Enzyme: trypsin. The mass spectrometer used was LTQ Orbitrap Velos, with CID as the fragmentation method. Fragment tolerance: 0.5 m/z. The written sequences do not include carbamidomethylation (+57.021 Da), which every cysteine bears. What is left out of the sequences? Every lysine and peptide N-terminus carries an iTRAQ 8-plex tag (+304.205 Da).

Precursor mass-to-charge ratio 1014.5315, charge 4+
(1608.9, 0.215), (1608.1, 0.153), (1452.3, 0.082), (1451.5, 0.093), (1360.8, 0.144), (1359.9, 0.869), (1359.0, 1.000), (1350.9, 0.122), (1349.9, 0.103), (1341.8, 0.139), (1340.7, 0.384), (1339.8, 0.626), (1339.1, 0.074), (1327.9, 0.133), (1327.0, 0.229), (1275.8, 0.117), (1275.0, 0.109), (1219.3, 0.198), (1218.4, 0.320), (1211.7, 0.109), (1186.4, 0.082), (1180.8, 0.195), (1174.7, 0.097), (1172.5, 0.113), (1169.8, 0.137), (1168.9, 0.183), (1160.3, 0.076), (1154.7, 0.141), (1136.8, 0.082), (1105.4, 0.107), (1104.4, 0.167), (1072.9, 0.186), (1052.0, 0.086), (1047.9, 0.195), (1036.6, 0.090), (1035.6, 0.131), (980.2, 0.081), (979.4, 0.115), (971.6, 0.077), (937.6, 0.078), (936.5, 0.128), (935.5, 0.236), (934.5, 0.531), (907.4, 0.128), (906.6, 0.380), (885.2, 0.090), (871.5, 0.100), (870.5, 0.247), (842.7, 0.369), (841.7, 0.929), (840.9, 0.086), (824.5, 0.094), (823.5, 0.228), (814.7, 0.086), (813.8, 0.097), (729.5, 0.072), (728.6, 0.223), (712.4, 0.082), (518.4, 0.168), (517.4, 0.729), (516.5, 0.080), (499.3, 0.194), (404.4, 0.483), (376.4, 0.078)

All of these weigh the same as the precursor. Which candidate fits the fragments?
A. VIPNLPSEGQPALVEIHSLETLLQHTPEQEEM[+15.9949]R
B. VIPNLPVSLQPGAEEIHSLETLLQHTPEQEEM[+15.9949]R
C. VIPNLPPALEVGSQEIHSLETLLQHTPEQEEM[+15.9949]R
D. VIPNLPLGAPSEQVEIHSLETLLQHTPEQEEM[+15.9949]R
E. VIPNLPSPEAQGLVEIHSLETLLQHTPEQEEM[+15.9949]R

A, namely VIPNLPSEGQPALVEIHSLETLLQHTPEQEEM[+15.9949]R.

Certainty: confident
Explained peaks: 376.4 -> a1, 404.4 -> b1, 517.4 -> b2, 518.4 -> b2 isotope, 728.6 -> b4, 729.5 -> b4 isotope, 823.5 -> b5-H2O, 824.5 -> b5-H2O isotope, 841.7 -> b5, 842.7 -> b5 isotope, 906.6 -> y23+++, 934.5 -> y7, 935.5 -> y7 isotope, 979.4 -> y16++, 1035.6 -> y8, 1036.6 -> y8 isotope, 1047.9 -> y17++, 1104.4 -> y18++, 1136.8 -> b8-H2O, 1154.7 -> b8 or y9-H2O, 1160.3 -> y19-NH3++, 1168.9 -> y19++, 1172.5 -> y9, 1211.7 -> b9, 1218.4 -> y20++, 1275.0 -> y21++, 1339.8 -> b10, 1340.7 -> b10 isotope, 1349.9 -> y23-H2O++, 1359.0 -> y23++, 1451.5 -> y25++, 1608.1 -> y28++